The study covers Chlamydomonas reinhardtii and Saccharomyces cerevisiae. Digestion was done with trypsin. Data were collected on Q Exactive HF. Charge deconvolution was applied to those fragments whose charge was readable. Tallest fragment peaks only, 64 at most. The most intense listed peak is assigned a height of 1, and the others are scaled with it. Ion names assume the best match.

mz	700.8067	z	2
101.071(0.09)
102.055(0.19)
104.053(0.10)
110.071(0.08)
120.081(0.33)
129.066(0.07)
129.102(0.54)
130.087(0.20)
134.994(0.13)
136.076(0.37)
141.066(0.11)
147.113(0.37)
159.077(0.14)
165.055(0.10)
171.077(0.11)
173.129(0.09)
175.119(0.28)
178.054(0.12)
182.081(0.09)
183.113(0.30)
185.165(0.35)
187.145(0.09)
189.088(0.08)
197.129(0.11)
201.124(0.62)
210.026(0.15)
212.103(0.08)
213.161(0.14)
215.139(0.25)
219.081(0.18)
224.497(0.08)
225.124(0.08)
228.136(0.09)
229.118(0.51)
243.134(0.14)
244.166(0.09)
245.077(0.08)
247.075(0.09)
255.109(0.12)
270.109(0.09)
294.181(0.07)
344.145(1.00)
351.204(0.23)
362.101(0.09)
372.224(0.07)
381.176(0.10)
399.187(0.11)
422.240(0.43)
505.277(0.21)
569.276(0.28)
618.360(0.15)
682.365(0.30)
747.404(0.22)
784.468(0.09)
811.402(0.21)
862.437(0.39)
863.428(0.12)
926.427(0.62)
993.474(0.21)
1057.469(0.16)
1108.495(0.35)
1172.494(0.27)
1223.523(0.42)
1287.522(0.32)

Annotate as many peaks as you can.
ion	m/z
y1 +K	147.113
y2 +F	294.181
y3 +G	351.204
y4 +A	422.240
y5 +M(ox)	569.276
y6 +L	682.365
y7 +E	811.402
y8 +D	926.427
y9 +M	1057.469
y10 +D	1172.494
y11 +D	1287.522
b2 +ID	229.118
b3 +D	344.145
y1-H2O	129.102
y1-NH3	130.087
y5-CH4SO	505.277
y6-CH4SO	618.360
y7-CH4SO	747.404
y9-CH4SO	993.474
y10-CH4SO	1108.495
y11-CH4SO	1223.523
a2	201.124
internal AG-CO	101.071
internal AG	129.066
internal EL-CO	215.139
internal M(ox)A	219.081
internal EL-H2O	225.124
internal EL	243.134
internal DE	245.077
internal DM	247.075
internal DDM	362.101
Imm-E	102.055
Imm-M	104.053
Imm-F	120.081

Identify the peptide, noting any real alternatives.
IDDMDELM(ox)AGFK 0.99

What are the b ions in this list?
b2 and b3.

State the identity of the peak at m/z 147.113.
You are looking at y1 at m/z 147.113, which corresponds to the last residue (K), charge 1+.